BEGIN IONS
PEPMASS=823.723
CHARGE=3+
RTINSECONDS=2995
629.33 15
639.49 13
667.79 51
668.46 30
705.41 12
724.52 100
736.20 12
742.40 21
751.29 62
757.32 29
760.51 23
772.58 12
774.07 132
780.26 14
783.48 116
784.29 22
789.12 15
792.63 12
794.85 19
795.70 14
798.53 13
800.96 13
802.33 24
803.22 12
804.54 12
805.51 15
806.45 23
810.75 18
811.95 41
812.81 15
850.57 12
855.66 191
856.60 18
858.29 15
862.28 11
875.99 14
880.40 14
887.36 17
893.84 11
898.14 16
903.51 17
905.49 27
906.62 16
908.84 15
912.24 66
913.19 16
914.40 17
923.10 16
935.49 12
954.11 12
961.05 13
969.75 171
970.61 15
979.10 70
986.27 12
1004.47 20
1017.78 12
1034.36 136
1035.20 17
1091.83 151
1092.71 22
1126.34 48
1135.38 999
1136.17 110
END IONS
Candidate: SLSDEDLYVIGDSAAMFHNVTGK [0.99]
Calculated mass: 2468.1530 Da
Intensity explained: 65%
Backbone bonds with an ion: 8 of 22
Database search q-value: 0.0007
Organism: Mesomycoplasma hyopneumoniae
Neutral mass: 2468.147 Da
Residues whose order the peaks leave open: S1-S3, V9-I10, G11-M16, F17-K23
Ions assigned: y13^2+ 667.79, y14^2+ or b14-18^2+ 724.52, b7-18 742.40, y15^2+ 774.07, y7 802.33, y7 M+1 803.22, y16^2+ 855.66, b8-18 905.49, b8-18 M+1 906.62, y17^2+ 912.24, y18^2+ 969.75, y19^2+ 1034.36, y20^2+ 1091.83, b10 or y21^2+ 1135.38

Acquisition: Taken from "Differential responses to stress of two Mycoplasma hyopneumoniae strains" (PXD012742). The study covers Mesomycoplasma hyopneumoniae J and Mesomycoplasma hyopneumoniae 7448. Experimental condition: strain: 7448; treatment: control (no stress). Peptides were produced with trypsin as the protease. Fragmentation was carried out by CID, with LTQ Orbitrap Elite as the instrument. Low-resolution MS/MS; allow 0.5 m/z on fragment masses.